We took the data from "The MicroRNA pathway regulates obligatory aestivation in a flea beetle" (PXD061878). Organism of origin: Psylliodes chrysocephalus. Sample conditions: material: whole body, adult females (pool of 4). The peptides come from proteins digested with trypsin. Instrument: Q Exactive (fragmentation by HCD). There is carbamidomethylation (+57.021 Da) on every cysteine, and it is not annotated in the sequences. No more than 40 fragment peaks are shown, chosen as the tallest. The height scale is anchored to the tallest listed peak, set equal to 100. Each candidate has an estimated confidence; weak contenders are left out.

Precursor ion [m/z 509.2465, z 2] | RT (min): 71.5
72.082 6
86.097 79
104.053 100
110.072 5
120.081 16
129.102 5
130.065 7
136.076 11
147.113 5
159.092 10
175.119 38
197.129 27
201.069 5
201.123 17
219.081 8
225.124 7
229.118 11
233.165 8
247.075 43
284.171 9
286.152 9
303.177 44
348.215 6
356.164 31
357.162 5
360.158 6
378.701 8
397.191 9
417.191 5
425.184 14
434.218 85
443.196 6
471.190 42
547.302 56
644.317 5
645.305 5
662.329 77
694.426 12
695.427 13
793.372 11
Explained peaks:
86.097,L/I immonium
104.053,M immonium
175.119,y1
197.129,a2
201.123,internal-DL-28
219.081,internal-MD-28
225.124,b2
229.118,internal-DL
247.075,internal-MD
286.152,y2-17
303.177,y2
356.164,b3
360.158,internal-LMD
397.191,y6(2+)
417.191,y3-17
434.218,y3
443.196,a4
471.190,b4
547.302,y4
644.317,y5-18
645.305,y5-17
662.329,y5
793.372,y6
ID: (pyro)-QLMDLMQR
Estimated confidence: 0.99
Mods: cyclisation to pyroglutamate on the N-terminus | Molecular formula: C42H72N12O13S2 | Protein match: Uncharacterized protein (PSYICH_LOCUS4384, A0A9P0CR35) | Position in protein: 1604-1611